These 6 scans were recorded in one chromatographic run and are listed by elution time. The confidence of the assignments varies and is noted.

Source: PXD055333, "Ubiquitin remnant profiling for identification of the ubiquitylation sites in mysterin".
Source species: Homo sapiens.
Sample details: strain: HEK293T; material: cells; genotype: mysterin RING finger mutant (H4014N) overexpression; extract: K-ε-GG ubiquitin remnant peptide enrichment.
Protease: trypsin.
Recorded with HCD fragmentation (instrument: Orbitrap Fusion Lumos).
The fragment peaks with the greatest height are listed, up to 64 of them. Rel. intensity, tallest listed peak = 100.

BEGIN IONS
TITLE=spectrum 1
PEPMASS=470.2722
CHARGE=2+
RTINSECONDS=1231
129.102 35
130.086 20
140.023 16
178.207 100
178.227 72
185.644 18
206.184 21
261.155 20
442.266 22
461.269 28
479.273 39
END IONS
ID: K[GG]HVSLNK
Match confidence: very likely
Fragment annotation: y1-H2O at 129.102, y1-NH3 at 130.086, y2 at 261.155, y4 at 461.269, b3 at 479.273

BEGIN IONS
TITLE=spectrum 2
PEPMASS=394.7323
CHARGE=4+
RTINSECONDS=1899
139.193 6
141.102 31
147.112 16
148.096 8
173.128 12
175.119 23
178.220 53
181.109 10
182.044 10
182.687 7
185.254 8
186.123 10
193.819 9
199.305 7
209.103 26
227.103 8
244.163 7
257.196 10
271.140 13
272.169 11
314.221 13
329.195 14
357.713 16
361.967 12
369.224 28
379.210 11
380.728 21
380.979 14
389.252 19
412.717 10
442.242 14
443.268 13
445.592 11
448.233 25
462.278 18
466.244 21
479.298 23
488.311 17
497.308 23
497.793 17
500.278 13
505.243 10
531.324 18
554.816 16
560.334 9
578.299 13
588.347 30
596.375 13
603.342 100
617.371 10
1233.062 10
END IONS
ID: K[GG]KPNATRPVTPPR
Match confidence: likely
Competing matches: KK[GG]PNATRPVTPPR, long shot
Localization is not certain.
Fragment annotation, taking the likeliest candidate: y1 at 175.119, b2^2 at 186.123, y2 at 272.169, internal-ATR at 329.195, y3 at 369.224, y8^2 at 462.278, y9^2 at 497.793, y10^2 at 554.816, y11^2 at 603.342

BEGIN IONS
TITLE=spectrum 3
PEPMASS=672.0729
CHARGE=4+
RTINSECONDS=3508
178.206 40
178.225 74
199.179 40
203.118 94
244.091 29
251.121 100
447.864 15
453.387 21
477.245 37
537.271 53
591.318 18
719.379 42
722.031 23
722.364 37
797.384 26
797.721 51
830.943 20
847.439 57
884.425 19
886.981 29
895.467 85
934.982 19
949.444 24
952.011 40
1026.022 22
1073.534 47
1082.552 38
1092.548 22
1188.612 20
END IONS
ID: FMQDPSLVGHTGLDNPEQK[GG]SSQR
Match confidence: very likely
Fragment annotation: a2 at 251.121, y4 at 477.245, y8^2 at 537.271, y5 at 719.379, y19^3 at 722.031, y19^3 isotope at 722.364, y6 at 847.439, y15^2 at 884.425, y8 at 1073.534, y19^2 at 1082.552

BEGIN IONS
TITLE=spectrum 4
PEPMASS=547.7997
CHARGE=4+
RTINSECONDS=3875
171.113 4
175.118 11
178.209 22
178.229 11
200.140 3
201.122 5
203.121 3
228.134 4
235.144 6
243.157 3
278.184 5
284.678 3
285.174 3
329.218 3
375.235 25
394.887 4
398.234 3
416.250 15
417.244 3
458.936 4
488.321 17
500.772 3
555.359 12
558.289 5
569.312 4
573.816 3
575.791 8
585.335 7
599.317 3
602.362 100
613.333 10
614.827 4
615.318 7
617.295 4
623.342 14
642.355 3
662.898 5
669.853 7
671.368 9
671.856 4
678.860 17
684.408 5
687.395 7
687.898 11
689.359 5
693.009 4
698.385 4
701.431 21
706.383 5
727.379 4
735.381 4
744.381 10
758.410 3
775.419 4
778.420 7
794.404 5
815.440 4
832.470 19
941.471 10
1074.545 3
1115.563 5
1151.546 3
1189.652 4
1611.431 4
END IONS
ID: KISSPTGSK[GG]DLQMVNISLR
Match confidence: near certain
Fragment annotation: y1 at 175.118, internal-NI-CO at 200.140, internal-IS at 201.122, internal-NI at 228.134, b3 at 329.218, y3 at 375.235, b4 at 416.250, y4 at 488.321, b9^2 at 500.772, b10^2 at 558.289, y5-NH3 at 585.335, internal-K[GG]DLQ at 599.317, y5 at 602.362, b11^2 at 614.827, b12-H2O^2 at 669.853, b7 at 671.368, b12^2 at 678.860, y6-NH3 at 684.408, y6 at 701.431, b13-H2O^2 at 735.381, b13^2 at 744.381, b8 at 758.410, y7-NH3 at 815.440, y7 at 832.470, b10 at 1115.563

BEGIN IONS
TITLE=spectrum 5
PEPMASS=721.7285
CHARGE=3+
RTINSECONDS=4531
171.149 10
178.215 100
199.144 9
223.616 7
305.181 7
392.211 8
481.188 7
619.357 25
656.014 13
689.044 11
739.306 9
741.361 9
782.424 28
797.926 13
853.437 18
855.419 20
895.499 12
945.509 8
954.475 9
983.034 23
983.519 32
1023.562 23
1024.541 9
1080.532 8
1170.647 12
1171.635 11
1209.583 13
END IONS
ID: VVK[GG]QLSSHFQIYPFSLR
Match confidence: very likely
Fragment annotation: a2 at 171.149, b2 at 199.144, y5 at 619.357, y6 at 782.424, y13^2 at 797.926, y14-NH3^2 at 853.437, y7 at 895.499, y15^2 at 983.034, y8 at 1023.562, y9 at 1170.647
Probably mixed in: LGEDNINVVEGNEQFISASK, charge 3, m/z 721.69; its peaks: y3 at 305.181, b8 at 855.419, y10 at 1080.532, y11 at 1209.583

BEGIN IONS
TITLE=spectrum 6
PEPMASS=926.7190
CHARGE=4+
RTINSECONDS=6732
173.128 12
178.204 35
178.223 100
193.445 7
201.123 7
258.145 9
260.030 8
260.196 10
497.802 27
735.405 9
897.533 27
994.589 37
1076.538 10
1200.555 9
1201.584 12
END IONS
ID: SLGLSDEEIVK[GG]FSEAEHWLDYFPPLAIQDLK
Match confidence: toss-up
Fragment annotation: a2 at 173.128, b2 at 201.123, b3 at 258.145, y2 at 260.196, y9^2 at 497.802, y8 at 897.533, y9 at 994.589, b20^2 at 1200.555, y20-NH3^2 at 1201.584